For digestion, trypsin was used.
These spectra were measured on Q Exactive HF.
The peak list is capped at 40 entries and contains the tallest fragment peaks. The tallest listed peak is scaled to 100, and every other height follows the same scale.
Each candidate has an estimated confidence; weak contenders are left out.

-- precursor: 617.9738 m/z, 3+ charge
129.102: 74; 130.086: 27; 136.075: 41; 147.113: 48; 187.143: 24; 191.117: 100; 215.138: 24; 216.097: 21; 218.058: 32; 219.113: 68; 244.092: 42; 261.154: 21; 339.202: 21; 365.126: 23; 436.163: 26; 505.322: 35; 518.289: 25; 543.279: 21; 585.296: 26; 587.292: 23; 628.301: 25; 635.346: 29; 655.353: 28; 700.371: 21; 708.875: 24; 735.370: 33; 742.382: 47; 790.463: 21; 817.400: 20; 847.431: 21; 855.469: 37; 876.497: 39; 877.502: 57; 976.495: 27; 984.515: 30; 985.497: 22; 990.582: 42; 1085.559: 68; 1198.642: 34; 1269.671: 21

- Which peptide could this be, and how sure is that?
  1. FAGC(cam)FALTEISHGTNVK | 99%

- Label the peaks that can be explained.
  147.113 is y1+, 518.289 is y5+, 655.353 is y6+, 742.382 is y7+, 855.469 is y8+, 984.515 is y9+, 1085.559 is y10+, 543.279 is y10++, 1198.642 is y11+, 1269.671 is y12+, 635.346 is y12++, 708.875 is y13++, 817.400 is y15++, 219.113 is b2+, 436.163 is b4+, 129.102 is y1-H2O+, 130.086 is y1-NH3+, 700.371 is y13-NH3++, 191.117 is a2+, 187.143 is internal-LT-CO, 215.138 is internal-LT, 216.097 is internal-TN, 218.058 is internal-GC(cam), 365.126 is internal-GC(cam)F

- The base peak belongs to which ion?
  m/z 191.117 is identified as a2+, representing the first 2 residues (FA), charge 1+, minus CO.

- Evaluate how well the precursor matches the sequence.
  Compared with the calculated m/z (617.9734), the error amounts to +0.6 ppm.